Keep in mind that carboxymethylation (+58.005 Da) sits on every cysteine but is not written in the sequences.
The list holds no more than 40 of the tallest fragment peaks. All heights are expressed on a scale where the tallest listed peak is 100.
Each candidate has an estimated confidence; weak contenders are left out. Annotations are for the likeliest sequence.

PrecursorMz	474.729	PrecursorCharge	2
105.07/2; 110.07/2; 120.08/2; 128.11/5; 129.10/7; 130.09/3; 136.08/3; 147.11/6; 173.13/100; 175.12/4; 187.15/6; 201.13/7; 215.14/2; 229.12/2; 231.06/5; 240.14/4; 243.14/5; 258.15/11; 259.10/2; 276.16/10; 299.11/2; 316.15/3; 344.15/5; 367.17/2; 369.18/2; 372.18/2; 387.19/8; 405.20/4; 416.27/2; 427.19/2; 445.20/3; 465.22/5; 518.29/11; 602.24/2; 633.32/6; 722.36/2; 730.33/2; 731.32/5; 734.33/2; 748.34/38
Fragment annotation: y1 +K 147.11 | y2 +E 276.16 | y3 +E 405.20 | y4 +L 518.29 | y5 +D 633.32 | y6 +D 748.34 | b2 +SI 201.13 | b3 +D 316.15 | y1-H2O 129.10 | y1-NH3 130.09 | y2-H2O 258.15 | y3-H2O 387.19 | y6-H2O 730.33 | y6-NH3 731.32 | a2 173.13 | internal LE-CO 215.14 | internal ID 229.12 | internal DD 231.06 | internal LE 243.14 | internal EE 259.10 | internal IDD 344.15 | internal LEE 372.18
Candidate peptides:
  SIDDLEEK, 0.99
Mods: none | Monoisotopic mass: 947.4448 Da | Share of listed intensity explained: 83% | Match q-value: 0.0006 | Observed mass: 947.443 Da | Stretches of unproven order: S1-I2

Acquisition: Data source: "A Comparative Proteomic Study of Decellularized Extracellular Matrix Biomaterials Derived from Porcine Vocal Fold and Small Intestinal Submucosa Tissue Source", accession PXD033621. The sample comes from Sus scrofa. The sample: material: small intestinal submucosa; treatment: decellularized (commercial). Cleaved with trypsin. Acquisition was done on Orbitrap Fusion.